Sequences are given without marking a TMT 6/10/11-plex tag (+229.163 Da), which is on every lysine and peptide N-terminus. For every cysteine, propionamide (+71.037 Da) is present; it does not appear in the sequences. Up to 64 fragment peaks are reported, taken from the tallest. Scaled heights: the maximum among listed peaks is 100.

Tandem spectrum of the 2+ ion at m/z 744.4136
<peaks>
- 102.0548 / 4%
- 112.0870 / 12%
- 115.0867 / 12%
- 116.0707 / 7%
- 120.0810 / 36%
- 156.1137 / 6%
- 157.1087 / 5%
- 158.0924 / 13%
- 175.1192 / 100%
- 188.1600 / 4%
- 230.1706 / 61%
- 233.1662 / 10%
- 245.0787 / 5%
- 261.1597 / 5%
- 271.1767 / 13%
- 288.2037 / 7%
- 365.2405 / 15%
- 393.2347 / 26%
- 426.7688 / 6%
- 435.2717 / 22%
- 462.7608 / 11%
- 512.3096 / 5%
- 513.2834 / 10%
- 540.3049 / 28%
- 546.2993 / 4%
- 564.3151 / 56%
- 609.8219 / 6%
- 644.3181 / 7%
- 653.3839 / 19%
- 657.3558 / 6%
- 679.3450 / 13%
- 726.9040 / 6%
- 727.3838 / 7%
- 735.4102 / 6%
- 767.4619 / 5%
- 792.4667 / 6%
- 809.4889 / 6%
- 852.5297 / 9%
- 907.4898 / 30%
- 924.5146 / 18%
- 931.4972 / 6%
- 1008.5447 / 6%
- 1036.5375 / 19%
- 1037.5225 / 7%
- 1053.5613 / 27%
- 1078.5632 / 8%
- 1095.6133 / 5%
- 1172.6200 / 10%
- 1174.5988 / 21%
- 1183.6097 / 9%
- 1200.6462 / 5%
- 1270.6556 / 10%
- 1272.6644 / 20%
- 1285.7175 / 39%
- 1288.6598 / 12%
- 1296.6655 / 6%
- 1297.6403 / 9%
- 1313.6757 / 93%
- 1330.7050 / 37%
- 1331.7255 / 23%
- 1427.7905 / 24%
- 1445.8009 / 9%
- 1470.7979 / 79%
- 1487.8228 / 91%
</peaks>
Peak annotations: 175.1192: y1 +R | 288.2037: y2 +L | 435.2717: y3 +F | 564.3151: y4 +E | 679.3450: y5 +D | 393.2347: b1 +Y | 540.3049: b2 +F | 653.3839: b3 +I | 809.4889: b4 +R | 924.5146: b5 +D | 462.7608: b5++ | 1053.5613: b6 +E | 657.3558: b8++ +FL | 157.1087: y1-H2O | 158.0924: y1-NH3 | 271.1767: y2-NH3 | 546.2993: y4-H2O | 931.4972: y7-NH3 | 1078.5632: y8-NH3 | 792.4667: b4-NH3 | 907.4898: b5-NH3 | 1036.5375: b6-NH3 | 1183.6097: b7-NH3 | 365.2405: a1 | 512.3096: a2 | 735.4102: precursor-H2O++ | 1487.8228: precursor | 233.1662: int. FI-CO | 245.0787: int. DE | 261.1597: int. FI | 102.0548: imm. E | 112.0870: imm. R-NH3 | 120.0810: imm. F | 230.1706: cleaved tag
Peptide candidates:
1) YFIRDEFLR, 99%
PTMs: only the fixed ones
Theoretical neutral mass: 1486.8135 Da
Precursor error: -0.6 ppm
Cleavages seen: 8 of 8
From protein: Guanine nucleotide-binding protein G(s) subunit alpha isoforms XLas (Gnas, Q6R0H7)
Residues: 1078-1086
Precursor neutral mass: 1486.813 Da
Residues whose order the peaks leave open: none

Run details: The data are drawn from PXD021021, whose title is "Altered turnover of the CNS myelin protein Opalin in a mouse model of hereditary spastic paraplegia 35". Sample organism: Mus musculus. Recorded for this sample: material: brain myelin; mixed conditions: wild type and FA2H knockout at 6, 13 and 17 months. Cleavage enzyme: trypsin. For these measurements the instrument was LTQ Orbitrap Velos. Note that fragments of known charge are reported as if singly charged.